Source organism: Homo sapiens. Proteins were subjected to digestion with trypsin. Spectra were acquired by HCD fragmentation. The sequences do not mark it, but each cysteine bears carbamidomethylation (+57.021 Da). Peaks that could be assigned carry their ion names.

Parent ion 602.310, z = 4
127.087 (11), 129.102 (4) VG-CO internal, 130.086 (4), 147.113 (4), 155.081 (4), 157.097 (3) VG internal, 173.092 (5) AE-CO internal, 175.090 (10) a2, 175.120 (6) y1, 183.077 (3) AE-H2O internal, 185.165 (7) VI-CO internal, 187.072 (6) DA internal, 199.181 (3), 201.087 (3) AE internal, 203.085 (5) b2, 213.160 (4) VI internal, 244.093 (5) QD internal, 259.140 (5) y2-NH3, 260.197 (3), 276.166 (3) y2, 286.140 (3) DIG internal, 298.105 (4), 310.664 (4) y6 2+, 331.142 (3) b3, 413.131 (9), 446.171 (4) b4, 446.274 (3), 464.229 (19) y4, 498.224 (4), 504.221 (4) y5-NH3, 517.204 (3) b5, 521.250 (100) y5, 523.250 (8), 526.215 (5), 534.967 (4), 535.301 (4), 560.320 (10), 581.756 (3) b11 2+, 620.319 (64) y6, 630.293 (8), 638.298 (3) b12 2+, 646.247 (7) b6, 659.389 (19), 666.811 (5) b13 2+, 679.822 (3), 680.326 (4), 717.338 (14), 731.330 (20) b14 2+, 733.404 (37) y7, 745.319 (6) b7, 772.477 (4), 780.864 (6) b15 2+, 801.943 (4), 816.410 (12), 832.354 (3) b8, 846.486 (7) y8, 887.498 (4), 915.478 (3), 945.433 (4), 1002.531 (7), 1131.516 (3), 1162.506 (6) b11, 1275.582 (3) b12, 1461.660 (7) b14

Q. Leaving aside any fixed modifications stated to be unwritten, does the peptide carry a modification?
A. No, nothing to report.

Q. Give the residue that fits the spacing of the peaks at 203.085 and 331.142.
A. A difference of 128.057 is observed; it matches glutamine (Q), residue mass 128.059.

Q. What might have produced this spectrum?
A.
1) AMQDAEVSKSDIGEVILVGGMTR - fairly confident, 90%